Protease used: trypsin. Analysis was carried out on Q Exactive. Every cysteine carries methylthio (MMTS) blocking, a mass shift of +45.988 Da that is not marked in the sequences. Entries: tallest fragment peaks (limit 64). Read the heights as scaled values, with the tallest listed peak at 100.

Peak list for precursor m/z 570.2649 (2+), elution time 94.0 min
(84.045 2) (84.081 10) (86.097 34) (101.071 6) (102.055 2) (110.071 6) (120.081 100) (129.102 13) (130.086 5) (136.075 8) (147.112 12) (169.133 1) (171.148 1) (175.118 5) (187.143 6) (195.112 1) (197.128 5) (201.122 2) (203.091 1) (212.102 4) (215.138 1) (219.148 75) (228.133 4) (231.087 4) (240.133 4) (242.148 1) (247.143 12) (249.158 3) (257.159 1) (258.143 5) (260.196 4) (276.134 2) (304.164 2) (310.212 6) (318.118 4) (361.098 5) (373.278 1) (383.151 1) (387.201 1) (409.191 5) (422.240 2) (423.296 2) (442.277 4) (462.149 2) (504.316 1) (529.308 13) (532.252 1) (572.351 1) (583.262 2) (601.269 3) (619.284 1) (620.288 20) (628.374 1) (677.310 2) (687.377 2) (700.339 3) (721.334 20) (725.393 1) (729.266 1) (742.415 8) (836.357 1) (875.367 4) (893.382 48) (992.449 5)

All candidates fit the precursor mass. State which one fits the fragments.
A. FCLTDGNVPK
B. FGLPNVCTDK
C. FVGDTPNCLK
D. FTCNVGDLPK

The answer is C. How many b and y ions match? 3 for A, 2 for B, 10 for C and 5 for D.

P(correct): 99%
Marked peaks: imm(K-NH3) at 84.081, imm(L/I) at 86.097, imm(F) at 120.081, y1-H2O at 129.102, y1-NH3 at 130.086, y1 at 147.112, internal PN at 212.102, a2 at 219.148, b2 at 247.143, y2 at 260.196, b3 at 304.164, internal PNC at 361.098, y3 at 409.191, internal TPNC at 462.149, y5 at 620.288, y6 at 721.334, y7 at 836.357, y8-H2O at 875.367, y8 at 893.382, y9 at 992.449